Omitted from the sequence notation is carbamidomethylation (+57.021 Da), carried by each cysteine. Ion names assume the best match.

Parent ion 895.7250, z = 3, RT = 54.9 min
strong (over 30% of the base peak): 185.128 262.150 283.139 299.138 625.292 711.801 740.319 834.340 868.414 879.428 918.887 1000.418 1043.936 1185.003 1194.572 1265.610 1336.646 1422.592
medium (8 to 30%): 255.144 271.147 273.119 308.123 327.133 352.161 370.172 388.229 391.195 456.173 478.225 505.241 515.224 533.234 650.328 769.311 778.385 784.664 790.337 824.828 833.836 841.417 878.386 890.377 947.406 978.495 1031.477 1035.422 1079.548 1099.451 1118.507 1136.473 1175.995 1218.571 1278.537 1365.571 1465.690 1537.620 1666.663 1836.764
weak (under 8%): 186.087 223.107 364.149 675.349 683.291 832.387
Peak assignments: 262.150 [y2 +SR] | 391.195 [y3 +E] | 478.225 [y4 +S] | 625.292 [y5 +F] | 740.319 [y6 +D] | 868.414 [y7 +K] | 1031.477 [y8 +Y] | 1118.507 [y9 +S] | 1278.537 [y10 +C] | 1365.571 [y11 +S] | 683.291 [y11(2+)] | 1422.592 [y12 +G] | 711.801 [y12(2+)] | 1537.620 [y13 +D] | 769.311 [y13(2+)] | 1666.663 [y14 +E] | 833.836 [y14(2+)] | 890.377 [y15(2+) +L] | 1836.764 [y16 +G] | 918.887 [y16(2+)] | 1000.418 [y17(2+) +Y] | 1043.936 [y18(2+) +S] | 1136.473 [y20(2+) +GQ] | 1185.003 [y21(2+) +P] | 790.337 [y21(3+)] | 185.128 [b2 +AI] | 824.828 [y14-18(2+)] | 1035.422 [y18-17(2+)] | 1099.451 [y19-17(2+)] | 1175.995 [y21-18(2+)] | 186.087 [int GQ] | 273.119 [int GQS] | 283.139 [int PGQ] | 308.123 [int SYG] | 364.149 [int FSE] | 370.172 [int PGQS] | 533.234 [int PGQSY] | 834.340 [y14(2+) 13C]
Interpretation: AIMPGQSYGLEDGSCSYKDFSESR at M+1
ID confidence: 0.90
Modifications: only the fixed ones; Formula: C113H170N30O42S2; Theoretical neutral mass: 2683.1530 Da; Explained intensity: 69%; Backbone bonds with an ion: 20 of 23; Organism: Homo sapiens; Residues whose order the peaks leave open: A1-I2, G5-Q6, S23-R24

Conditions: Sampled organism(s): Homo sapiens. Recorded for this sample: clinical group: rheumatoid arthritis; material: CD4+ T cells; treatment: tocilizumab; time: 4 months; method: LC-MS/MS Q Exactive. MS/MS fragmentation: HCD.